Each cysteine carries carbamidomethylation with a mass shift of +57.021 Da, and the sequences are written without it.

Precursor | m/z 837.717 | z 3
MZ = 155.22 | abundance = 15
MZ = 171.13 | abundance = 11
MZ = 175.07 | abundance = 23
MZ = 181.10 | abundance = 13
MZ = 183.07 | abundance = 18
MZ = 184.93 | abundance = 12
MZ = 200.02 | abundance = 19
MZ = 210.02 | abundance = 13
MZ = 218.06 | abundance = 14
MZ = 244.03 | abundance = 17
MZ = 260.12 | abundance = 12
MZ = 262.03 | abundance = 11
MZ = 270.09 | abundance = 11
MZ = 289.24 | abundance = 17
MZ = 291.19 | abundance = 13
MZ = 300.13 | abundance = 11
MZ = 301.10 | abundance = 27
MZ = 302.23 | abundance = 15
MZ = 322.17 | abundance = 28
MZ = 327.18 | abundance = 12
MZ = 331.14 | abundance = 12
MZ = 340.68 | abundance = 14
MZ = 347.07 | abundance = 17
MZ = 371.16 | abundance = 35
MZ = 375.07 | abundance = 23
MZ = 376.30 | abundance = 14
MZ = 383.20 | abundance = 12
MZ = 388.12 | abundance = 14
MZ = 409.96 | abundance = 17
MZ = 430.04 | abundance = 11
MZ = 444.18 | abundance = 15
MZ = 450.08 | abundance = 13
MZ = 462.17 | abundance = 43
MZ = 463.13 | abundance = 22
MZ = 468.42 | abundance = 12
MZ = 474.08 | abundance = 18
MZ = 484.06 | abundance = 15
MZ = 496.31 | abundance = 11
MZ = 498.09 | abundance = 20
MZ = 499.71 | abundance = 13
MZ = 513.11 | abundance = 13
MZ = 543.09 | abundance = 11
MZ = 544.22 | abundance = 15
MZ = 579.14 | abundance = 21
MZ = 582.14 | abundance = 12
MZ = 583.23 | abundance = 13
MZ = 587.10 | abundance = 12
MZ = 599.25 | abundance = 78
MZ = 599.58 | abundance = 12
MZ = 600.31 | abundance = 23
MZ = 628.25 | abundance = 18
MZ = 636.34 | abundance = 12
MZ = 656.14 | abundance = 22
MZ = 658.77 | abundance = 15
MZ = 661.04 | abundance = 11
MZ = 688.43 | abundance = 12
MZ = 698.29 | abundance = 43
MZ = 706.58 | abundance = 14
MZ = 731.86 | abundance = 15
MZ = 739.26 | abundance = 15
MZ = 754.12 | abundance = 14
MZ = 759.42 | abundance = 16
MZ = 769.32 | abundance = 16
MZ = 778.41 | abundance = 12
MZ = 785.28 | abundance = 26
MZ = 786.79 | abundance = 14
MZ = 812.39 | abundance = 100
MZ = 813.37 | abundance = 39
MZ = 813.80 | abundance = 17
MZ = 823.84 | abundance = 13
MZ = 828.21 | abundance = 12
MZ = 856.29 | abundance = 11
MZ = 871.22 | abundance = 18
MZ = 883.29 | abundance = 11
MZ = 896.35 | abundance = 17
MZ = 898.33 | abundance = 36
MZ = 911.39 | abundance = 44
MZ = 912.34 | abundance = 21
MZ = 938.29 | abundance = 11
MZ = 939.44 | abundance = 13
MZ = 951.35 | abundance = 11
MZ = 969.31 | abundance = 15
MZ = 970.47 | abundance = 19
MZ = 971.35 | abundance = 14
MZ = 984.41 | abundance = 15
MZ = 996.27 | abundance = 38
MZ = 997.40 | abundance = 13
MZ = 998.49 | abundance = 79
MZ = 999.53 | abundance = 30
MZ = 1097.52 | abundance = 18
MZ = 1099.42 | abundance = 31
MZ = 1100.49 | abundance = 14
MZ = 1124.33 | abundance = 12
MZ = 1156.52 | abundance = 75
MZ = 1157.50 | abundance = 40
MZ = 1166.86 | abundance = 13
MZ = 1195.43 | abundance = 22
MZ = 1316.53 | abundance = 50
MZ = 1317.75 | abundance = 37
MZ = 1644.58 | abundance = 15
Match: LPGFGDS[Phospho]IEAQCGTSVNVHSSLR
P(correct): 0.85
Lower-ranked matches: none
Formula: C102H164N31O39PS
Explained intensity: 49%
Bonds covered: 15 of 22
Measured neutral mass: 2510.129 Da
Order not fixed by the main ion series: L1-D6, A10-Q11, S21-L22
Peak assignments:
mz,ion
175.07,y1
183.07,a2
270.09,y2-H2O
300.13,y5(2+)
375.07,y3
444.18,y4-H2O or a5
462.17,y4
499.71,y9(2+)
587.10,b6
599.25,y5
656.14,b7-H3PO4
658.77,y12(2+)
698.29,y6
754.12,b7
769.32,b8-H3PO4
812.39,y7
813.37,y7+i
898.33,b9-H3PO4 or b17-H2O(2+)
911.39,y8
912.34,y8+i
969.31,b10-H3PO4
996.27,b9
997.40,b9+i
998.49,y9
999.53,y9+i
1099.42,y10
1100.49,y10+i
1156.52,y11
1157.50,y11+i
1195.43,b11
1316.53,y12
1644.58,y15

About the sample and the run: Enzyme used for proteolysis: trypsin. Frag. method: HCD. Expect fragment mass errors of up to 0.5 m/z.